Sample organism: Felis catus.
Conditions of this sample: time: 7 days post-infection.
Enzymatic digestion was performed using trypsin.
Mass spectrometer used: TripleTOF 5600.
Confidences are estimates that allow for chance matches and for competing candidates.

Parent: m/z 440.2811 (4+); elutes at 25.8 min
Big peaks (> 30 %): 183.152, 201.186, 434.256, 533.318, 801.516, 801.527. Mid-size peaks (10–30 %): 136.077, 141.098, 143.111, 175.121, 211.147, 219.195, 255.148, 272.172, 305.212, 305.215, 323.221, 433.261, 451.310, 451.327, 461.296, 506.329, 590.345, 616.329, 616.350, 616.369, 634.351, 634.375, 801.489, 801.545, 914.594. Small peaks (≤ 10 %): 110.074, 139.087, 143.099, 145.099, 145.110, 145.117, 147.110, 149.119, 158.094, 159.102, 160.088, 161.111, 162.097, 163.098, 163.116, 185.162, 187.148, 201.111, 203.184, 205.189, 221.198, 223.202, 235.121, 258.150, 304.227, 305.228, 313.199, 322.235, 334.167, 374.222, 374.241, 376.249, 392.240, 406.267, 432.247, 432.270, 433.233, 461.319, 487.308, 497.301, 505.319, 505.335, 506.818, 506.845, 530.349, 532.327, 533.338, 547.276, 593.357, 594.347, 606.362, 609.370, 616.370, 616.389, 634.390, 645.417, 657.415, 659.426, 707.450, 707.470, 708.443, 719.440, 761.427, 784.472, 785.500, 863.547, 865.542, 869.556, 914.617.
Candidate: (+304.21)-EVTLPLPK(+304.21)PR, probability 0.99
Modifications: an iTRAQ 8-plex tag on the N-terminus and an iTRAQ 8-plex tag on K8
Elemental formula: C67[13C]14H140N20[15N]2O20
Monoisotopic mass: 1757.1025 Da
Error: -4.1 ppm
Matched intensity: 31%
Backbone bonds with an ion: 8 of 9
Protein match: Collagen type XII alpha 1 chain (COL12A1, A0ABI7XGY5)
Organism: Felis catus
Observed mass: 1757.095 Da
Order taken from the database: P7-K8
Fragment ions:
y1-NH3 158.094
y1 175.121
y2-NH3 255.148
y2 272.172
tag ion 305.215
a1 406.267
b1 434.256
a2 505.335
y6++ 506.329
b2 533.318
b3-H2O 616.369
b3 634.375
y4 801.527
y5 914.617